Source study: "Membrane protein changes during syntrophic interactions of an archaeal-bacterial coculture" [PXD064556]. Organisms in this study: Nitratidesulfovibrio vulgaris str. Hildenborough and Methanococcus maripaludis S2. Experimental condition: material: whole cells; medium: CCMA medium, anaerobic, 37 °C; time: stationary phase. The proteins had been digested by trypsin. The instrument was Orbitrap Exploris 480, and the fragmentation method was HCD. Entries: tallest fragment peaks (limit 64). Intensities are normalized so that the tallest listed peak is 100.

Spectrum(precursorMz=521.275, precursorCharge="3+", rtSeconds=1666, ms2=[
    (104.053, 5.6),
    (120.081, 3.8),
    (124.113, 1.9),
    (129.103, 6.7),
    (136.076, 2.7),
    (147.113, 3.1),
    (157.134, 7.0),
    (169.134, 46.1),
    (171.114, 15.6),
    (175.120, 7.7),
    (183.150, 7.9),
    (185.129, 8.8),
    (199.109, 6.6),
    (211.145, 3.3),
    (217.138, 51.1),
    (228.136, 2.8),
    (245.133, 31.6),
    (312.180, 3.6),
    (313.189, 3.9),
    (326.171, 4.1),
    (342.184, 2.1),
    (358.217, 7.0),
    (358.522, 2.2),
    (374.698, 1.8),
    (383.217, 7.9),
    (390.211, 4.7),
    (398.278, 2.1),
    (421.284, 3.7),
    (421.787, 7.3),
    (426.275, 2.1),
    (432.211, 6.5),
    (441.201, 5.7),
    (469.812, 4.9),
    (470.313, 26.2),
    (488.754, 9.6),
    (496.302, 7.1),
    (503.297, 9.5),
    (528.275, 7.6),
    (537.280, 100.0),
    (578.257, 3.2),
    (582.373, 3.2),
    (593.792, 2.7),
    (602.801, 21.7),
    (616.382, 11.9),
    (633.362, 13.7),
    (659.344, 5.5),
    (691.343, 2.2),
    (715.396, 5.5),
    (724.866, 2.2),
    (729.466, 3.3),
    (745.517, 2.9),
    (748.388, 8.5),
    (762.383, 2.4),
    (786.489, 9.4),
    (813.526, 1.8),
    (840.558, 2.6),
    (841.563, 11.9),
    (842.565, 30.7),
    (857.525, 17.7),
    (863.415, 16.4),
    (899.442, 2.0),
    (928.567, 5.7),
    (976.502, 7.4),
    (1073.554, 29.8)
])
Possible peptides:
- LMLMPLDDHLAHR	0.99
Chemical formula: C68H112N20O18S2; Theoretical neutral mass: 1560.7905 Da; Cleavages seen: 12 of 12; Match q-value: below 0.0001; From protein: Aminotransferase, class IV (DVU_3047, Q726Q9); Species: Nitratidesulfovibrio vulgaris; Observed mass: 1560.803 Da
Ion assignments:
mz,ion
175.12,y1
312.18,y2
383.22,y3
496.30,y4
633.36,y5
748.39,y6
374.70,y6^2
863.42,y7
432.21,y7^2
976.50,y8
488.75,y8^2
1073.55,y9
537.28,y9^2
602.80,y10^2
659.34,y11^2
724.87,y12^2
245.13,b2
358.22,b3
528.28,y9-H2O^2
593.79,y10-H2O^2
217.14,a2
157.13,int(LA-CO)
183.15,int(PL-CO)
185.13,int(LA)
211.15,int(PL)
326.17,int(PLD)
342.18,int(LMP)
441.20,int(PLDD)
578.26,int(PLDDH)
691.34,int(PLDDHL)
104.05,imm M